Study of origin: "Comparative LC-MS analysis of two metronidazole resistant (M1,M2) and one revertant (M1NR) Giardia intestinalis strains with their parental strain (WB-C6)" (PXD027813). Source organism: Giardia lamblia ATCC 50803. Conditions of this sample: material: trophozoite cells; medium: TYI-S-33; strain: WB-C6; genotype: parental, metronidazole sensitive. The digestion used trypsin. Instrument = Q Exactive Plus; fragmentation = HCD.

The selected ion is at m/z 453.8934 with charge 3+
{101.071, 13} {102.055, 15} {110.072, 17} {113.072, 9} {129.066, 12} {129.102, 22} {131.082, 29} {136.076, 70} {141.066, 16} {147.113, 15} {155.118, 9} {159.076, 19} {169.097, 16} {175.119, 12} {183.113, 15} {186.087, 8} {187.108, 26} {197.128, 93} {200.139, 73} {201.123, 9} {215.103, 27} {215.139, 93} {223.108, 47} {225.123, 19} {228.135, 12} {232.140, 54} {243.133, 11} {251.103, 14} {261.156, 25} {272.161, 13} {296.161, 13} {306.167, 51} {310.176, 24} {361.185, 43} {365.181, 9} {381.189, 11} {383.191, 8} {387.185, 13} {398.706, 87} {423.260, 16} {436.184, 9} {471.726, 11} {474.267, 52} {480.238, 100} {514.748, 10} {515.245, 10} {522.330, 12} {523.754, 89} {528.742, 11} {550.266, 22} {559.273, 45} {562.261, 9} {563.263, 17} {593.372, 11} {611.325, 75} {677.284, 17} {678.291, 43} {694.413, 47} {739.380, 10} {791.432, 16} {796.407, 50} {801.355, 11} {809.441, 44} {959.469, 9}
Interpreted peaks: imm. Q = 101.071, a1 = 102.055, imm. H = 110.072, int. AS-CO = 131.082, imm. Y = 136.076, int. AS-H2O = 141.066, int. AS = 159.076, y1 = 175.119, int. GQ = 186.087, a2 = 215.139, int. SY-CO = 223.108, b2-H2O = 225.123, y2 = 232.140, b2 = 243.133, int. SY = 251.103, int. LAS = 272.161, b3-H2O = 296.161, y5^2+ = 306.167, y3 = 361.185, b4-H2O = 383.191, y7^2+ = 398.706, int. SYGQ = 436.184, y8-NH3^2+ = 471.726, y4 = 474.267, y8^2+ = 480.238, y9-H2O^2+ = 514.748, y9-NH3^2+ = 515.245, y9^2+ = 523.754, y10-H2O^2+ = 550.266, y10^2+ = 559.273, y5 = 611.325, y6 = 739.380, y7 = 796.407, y8 = 959.469
Interpretation: ELASYGQHLEGR
Assignment confidence: high, 99%
PTMs: none
Molecular formula: C58H90N18O20
Monoisotopic mass: 1358.6579 Da
Precursor error: +0.4 ppm
Bonds covered: 10 of 11
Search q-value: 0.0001
Source protein: Dynamin (GL50803_0014373, E2RU04)
Location: 324-335
Organism: Giardia intestinalis
Precursor neutral mass: 1358.658 Da
Likely interfering peptide: VDTAVIYK (2+, m/z 454.76): y1 = 147.113, b2 = 215.103, y2 = 310.176, b4 = 387.185, y3 = 423.260, y4 = 522.330, y6 = 694.413, y7 = 809.441